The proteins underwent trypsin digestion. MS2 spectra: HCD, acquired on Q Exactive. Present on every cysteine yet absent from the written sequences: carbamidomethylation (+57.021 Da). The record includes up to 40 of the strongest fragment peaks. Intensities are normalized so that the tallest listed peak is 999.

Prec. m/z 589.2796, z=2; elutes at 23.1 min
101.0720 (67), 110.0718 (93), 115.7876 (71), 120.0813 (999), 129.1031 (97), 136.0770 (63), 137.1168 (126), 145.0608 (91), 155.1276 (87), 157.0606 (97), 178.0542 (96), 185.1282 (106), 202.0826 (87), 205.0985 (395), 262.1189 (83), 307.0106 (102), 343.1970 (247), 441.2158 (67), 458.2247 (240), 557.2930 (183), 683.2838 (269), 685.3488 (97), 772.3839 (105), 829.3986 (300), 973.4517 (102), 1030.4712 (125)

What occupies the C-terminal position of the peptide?
Arginine, written R.

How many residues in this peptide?
Peptide length = 12 residues.

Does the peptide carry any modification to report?
Yes. Reportable: a heavy SILAC label on R12.

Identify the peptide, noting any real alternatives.
  FGGSGSQVDSAR[Label:13C(6)15N(4)] - 99%

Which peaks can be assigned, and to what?
immonium Q 101.0720, immonium F 120.0813, int GS 145.0608, y1 185.1282, int GGS 202.0826, b2 205.0985, b3 262.1189, y3 343.1970, y4 458.2247, y5 557.2930, y6 685.3488, y7 772.3839, y8 829.3986, y10 973.4517, y11 1030.4712

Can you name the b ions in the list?
b2 and b3.